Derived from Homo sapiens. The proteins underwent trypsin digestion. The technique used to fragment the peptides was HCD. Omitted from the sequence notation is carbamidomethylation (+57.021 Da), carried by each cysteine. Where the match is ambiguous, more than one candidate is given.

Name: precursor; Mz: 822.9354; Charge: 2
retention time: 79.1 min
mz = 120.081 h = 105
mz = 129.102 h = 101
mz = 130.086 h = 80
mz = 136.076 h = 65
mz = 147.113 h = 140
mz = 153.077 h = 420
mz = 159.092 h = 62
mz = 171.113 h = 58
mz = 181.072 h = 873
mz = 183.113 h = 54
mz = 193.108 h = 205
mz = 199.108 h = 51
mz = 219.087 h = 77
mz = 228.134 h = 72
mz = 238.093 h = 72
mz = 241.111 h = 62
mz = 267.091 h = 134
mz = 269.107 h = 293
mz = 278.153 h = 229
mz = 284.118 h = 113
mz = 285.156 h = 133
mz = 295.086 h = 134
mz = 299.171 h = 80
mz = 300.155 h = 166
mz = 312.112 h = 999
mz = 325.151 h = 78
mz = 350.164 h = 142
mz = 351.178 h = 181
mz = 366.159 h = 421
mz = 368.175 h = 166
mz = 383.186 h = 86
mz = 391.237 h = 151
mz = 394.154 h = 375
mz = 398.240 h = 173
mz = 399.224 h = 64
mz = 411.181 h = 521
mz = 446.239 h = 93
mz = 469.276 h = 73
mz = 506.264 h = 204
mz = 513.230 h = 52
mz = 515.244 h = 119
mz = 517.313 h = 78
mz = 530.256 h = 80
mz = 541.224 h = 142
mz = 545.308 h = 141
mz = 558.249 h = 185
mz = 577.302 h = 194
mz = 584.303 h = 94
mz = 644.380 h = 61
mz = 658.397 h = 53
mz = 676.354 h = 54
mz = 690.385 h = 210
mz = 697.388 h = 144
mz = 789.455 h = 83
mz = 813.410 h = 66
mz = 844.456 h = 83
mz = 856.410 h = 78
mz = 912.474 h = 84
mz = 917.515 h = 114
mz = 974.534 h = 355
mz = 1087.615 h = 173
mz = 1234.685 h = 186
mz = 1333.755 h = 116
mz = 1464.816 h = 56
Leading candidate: [+43.0058]-HMVFLGGAVLADIMK
Match confidence: high, 99%
Other contenders: none found
PTMs: carbamylation on the N-terminus; Molecular formula: C74H121N19O19S2; Precursor error: +2.1 ppm; Share of listed intensity explained: 61%; Bond coverage: 13 of 14; Neutral mass: 1643.856 Da
Peak annotations:
b2	312.112
b1	181.072
b3	411.181
a1	153.077
y10	974.534
y2	278.153
y6	690.385
y4	506.264
y5	577.302
y12	1234.685
b4	558.249
y11	1087.615
int. LAD	300.155
y3	391.237
y1	147.113
int. GGAV	285.156
y13	1333.755
y9	917.515
a2	284.118
imm. F	120.081
y1-H2O	129.102
a3	383.186
y7	789.455
a4	530.256
int. LGGA	299.171
y1-NH3	130.086
b8	856.410
int. LGG	228.134
int. VLAD	399.224
int. LG	171.113